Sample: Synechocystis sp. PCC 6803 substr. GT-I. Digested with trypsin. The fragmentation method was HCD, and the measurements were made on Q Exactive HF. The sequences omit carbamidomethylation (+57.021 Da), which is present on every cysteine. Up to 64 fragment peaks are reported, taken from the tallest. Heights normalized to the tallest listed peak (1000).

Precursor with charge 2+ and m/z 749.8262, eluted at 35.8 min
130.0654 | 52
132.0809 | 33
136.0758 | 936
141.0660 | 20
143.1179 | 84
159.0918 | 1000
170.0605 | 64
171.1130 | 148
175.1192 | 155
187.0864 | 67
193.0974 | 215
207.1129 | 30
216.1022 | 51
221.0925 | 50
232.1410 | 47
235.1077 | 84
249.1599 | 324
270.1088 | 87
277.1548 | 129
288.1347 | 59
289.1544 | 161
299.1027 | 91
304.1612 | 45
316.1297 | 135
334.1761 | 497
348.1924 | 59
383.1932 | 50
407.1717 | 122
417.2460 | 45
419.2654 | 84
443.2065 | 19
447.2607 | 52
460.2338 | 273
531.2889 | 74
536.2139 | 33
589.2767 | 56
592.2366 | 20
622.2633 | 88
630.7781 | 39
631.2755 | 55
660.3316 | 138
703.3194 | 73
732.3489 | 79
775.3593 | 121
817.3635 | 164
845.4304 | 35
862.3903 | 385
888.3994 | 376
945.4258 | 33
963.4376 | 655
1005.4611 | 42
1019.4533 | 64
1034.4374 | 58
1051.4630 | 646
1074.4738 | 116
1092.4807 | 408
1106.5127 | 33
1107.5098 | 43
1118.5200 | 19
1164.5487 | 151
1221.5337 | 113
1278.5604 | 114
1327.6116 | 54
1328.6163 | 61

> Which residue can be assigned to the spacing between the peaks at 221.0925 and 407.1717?
The gap comes to 186.0792. The residue that fits is tryptophan (W), residue mass 186.0793.

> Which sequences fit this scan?
GYWETSDENLER, probability 99%

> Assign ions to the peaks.
y1 +R (175.12), y2 +E (304.16), y3 +L (417.25), y4 +N (531.29), y5 +E (660.33), y6 +D (775.36), y7 +S (862.39), y8 +T (963.44), y9 +E (1092.48), y10 +W (1278.56), b2 +GY (221.09), b3 +W (407.17), b4 +E (536.21), y8-H2O (945.43), y9-H2O (1074.47), y10-H2O++ (630.78), y10-NH3++ (631.28), a2 (193.10), internal WE-CO (288.13), internal WE (316.13), immonium Y (136.08), immonium W (159.09)
Another precursor seems to contribute: VAYIYANNEPMGR (2+, m/z 749.36): b2 (171.11), y2 (232.14), b3 (334.18), b4 (447.26), y4 (460.23), y5 (589.28), y6 (703.32), y7 (817.36), y8 (888.40), y9 (1051.46), y10 (1164.55), y11 (1327.61)